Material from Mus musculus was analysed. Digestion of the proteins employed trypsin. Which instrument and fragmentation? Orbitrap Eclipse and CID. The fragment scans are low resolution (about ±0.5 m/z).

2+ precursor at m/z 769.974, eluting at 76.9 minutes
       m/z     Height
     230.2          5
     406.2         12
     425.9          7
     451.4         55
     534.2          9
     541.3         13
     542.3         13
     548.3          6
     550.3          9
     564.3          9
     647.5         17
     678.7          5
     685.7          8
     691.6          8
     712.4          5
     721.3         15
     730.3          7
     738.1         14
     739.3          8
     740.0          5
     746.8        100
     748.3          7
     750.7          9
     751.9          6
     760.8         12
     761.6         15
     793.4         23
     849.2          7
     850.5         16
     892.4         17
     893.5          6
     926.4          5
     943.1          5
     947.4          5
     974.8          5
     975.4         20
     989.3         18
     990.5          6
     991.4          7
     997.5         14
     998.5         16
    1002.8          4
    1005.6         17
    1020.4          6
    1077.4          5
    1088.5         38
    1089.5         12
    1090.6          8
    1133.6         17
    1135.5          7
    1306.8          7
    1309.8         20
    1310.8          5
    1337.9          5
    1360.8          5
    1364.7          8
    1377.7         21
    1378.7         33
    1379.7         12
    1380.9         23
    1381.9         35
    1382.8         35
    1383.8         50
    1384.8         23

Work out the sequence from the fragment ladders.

Given a precursor m/z of 769.974 and a charge of 2+, the neutral mass equals 1537.933 Da.

y series, read from the C-terminus, starting from water plus a proton (19.018):
y1 451.4: +432.4 = K(+304.21)
y2 564.3: +112.9 = L/I
y4 793.4: +229.1 = maybe D + N, or Q + T; order not shown
y5 892.4: +99.0 = V
y6 1005.6: +113.2 = L/I
y7 1133.6: +128.0 = Q
Beyond the last y ion, up to the whole peptide (MH+): 405.3 = T with the terminal +304.21

b ions, from the N-terminus, starting at a proton (1.007):
b1 406.2: +405.2 = T with the terminal +304.21
b2 534.2: +128.0 = Q
b3 647.5: +113.3 = L/I
b ion 975.4: +327.9 = an unresolved gap
b ion 1088.5: +113.1 = L/I
What is left from the last b ion to MH+ less water: 432.4 = K(+304.21)

That gives [TMTpro]-TQLV(229.1 Da)LK[TMTpro]; these steps do not settle the rest. Any L could be I.

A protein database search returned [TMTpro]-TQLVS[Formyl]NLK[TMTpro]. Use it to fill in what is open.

The gap of 229.1 is S[Formyl]N, calculated 229.070.
Its calculated mass is 1537.932 Da, and the precursor gives 1537.933.

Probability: 0.90
Fragment annotation:
451.4 y1
564.3 y2
793.4 y4
892.4 y5
1005.6 y6
1133.6 y7
406.2 b1
534.2 b2
647.5 b3
975.4 b6
1088.5 b7
760.8 prec-H2O++
893.5 y5 M+1
1089.5 b7 M+1